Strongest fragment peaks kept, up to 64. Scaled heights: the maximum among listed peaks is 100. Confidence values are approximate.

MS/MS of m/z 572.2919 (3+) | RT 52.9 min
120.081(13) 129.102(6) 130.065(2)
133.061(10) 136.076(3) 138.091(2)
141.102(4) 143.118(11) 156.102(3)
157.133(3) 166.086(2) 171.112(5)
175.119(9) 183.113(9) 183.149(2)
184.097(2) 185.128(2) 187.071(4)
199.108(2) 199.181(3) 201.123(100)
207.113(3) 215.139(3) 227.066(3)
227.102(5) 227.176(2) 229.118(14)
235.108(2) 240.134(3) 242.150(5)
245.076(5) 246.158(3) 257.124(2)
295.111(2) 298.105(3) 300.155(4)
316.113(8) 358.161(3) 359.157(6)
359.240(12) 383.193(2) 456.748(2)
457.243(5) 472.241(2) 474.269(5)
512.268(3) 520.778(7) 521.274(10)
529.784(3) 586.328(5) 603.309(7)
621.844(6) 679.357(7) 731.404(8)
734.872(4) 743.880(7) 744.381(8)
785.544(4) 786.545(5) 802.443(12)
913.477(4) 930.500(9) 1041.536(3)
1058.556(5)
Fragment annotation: internal AL-CO = 157.133, y1 = 175.119, internal AL = 185.128, internal DA = 187.071, a2 = 201.123, internal ED-H2O = 227.066, b2 = 229.118, internal LQ = 242.150, internal ED = 245.076, y2 = 246.158, internal QQ = 257.124, internal EDA-H2O = 298.105, internal DAL = 300.155, internal EDA = 316.113, b3 = 358.161, y3 = 359.240, y8-H2O++ = 456.748, y4-NH3 = 457.243, y4 = 474.269, y9-H2O++ = 520.778, y9-NH3++ = 521.274, y9++ = 529.784, y10++ = 586.328, y5 = 603.309, y11++ = 621.844, y12++ = 679.357, y6 = 731.404, y13-H2O++ = 734.872, y13++ = 743.880, y13++ isotope = 744.381, y7 = 802.443, y8-NH3 = 913.477, y8 = 930.500, y9-NH3 = 1041.536, y9 = 1058.556
Sequence: DLEDALQQAKEDLAR, 0.99
Modified residues: none
Molecular formula: C71H119N21O28
Precursor mass error: +0.3 ppm
Intensity explained: 71%
Backbone bonds with an ion: 13 of 14
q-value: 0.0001
From protein: Keratin, type II cytoskeletal 1 (KRT1, P04264)
Residues: 446-460
Species: Homo sapiens
Cleavage: one end was not made by the enzyme

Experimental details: Source organism: Mus musculus. Conditions of this sample: material: kidney mitochondrial membranes; genotype: Ndufs4 knockout (-/-); health: Leigh syndrome model; time: age 4-5 weeks. Digestion enzyme: trypsin. Mass spectrometer: Q Exactive HF. Fragmentation method: HCD.